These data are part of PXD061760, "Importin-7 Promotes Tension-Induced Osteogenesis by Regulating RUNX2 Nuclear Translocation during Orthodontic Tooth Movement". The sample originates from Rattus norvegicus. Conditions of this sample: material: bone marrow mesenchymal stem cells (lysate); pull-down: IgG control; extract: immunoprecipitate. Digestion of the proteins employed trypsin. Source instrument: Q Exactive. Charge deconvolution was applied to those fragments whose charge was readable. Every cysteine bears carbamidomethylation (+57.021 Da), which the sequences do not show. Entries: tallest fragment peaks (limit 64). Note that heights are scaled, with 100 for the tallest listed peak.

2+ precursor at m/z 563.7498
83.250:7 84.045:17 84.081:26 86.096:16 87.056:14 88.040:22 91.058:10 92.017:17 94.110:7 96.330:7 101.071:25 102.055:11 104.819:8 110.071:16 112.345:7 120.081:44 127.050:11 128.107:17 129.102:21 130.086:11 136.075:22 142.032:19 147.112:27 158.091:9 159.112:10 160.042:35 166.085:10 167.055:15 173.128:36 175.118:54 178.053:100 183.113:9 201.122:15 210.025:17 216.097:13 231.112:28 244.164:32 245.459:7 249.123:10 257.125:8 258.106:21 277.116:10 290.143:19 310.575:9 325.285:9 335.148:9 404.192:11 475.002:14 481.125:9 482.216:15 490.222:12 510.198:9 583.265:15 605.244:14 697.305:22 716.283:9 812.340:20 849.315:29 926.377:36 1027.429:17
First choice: VTNDNTFCR
Confidence: very high
Lower-ranked matches: -
Molecular formula: C45H71N15O17S; Monoisotopic mass: 1125.4873 Da; Mass error: -2.0 ppm; Backbone bonds with an ion: 8 of 8; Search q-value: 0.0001; Observed mass: 1125.485 Da; Order taken from the database: none
Annotation:
m/z 175.12: y1
m/z 120.08: imm(F)
m/z 173.13: a2
m/z 926.38: y7
m/z 697.31: y5
m/z 88.04: imm(D)
m/z 812.34: y6
m/z 1027.43: y8
m/z 583.27: y4
m/z 201.12: b2
m/z 482.22: y3
m/z 87.06: imm(N)
m/z 335.15: y2
m/z 158.09: y1-NH3
m/z 183.11: b2-H2O